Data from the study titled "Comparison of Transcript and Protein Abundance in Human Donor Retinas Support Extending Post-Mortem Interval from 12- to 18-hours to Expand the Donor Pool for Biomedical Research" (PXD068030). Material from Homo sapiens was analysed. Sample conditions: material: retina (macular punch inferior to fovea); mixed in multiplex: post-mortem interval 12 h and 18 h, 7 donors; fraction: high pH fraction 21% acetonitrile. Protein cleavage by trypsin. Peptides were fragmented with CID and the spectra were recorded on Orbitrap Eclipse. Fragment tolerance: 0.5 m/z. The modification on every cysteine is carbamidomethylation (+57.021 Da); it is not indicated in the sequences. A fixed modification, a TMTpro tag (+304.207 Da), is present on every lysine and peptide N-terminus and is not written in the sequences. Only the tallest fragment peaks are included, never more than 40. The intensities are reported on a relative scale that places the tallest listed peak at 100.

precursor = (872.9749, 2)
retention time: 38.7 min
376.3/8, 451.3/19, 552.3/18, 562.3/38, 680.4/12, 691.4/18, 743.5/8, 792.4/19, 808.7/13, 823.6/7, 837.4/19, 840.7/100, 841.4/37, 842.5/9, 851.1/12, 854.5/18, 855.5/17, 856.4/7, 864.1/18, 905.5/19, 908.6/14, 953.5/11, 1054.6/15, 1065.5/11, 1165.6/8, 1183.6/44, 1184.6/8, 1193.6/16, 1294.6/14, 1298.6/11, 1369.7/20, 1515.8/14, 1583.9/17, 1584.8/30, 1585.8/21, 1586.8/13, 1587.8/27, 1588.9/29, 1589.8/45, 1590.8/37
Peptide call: AADETLCQTK (99%)
Share of listed intensity explained: 40% | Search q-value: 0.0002 | From protein: DNA ligase 3 (LIG3, P49916) | Taxon: Homo sapiens | Measured neutral mass: 1743.935 Da | Stretches of unproven order: none
Ion assignments:
y7	1183.6
b3	562.3
y9	1369.7
b6	905.5
b5	792.4
y1	451.3
precursor-H2O++	864.1
y2	552.3
b4	691.4
b8	1193.6
y6	1054.6
b9	1294.6
y3	680.4
y8	1298.6
b7	1065.5
y5	953.5
b1	376.3
y7 isotope	1184.6
y4-NH3	823.6